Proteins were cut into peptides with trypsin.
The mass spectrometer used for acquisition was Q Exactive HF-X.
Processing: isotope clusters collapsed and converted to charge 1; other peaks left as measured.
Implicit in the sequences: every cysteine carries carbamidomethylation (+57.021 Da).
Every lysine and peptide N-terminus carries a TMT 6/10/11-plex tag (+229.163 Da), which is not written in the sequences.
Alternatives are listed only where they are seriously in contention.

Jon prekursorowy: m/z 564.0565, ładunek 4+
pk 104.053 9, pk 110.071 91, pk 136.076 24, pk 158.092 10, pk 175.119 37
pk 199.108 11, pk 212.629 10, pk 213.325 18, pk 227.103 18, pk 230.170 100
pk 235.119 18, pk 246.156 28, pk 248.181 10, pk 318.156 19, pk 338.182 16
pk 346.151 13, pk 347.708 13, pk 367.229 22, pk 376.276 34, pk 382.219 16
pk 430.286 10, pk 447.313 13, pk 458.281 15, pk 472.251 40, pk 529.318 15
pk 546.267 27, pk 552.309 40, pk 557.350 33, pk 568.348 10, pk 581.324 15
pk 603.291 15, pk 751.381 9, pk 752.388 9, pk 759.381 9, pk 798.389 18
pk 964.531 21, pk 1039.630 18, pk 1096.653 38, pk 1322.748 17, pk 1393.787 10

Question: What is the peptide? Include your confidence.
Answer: {"HVDTKGPEATGVMPEAR": "99%"}

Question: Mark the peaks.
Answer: 230.170 -> intact tag, 110.071 -> Imm-H, 472.251 -> y4, 1096.653 -> b6, 175.119 -> y1, 246.156 -> y2, 367.229 -> b1, 1039.630 -> b5, 1322.748 -> b8, 581.324 -> b3, 603.291 -> y5, 158.092 -> y1-NH3, 1393.787 -> b9, 759.381 -> y7, 104.053 -> Imm-M

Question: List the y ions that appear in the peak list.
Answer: y1, y2, y4, y5 and y7.

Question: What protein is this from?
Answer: EH domain-binding protein 1-like protein 1 (EHBP1L1, Q8N3D4), residues 434 to 450.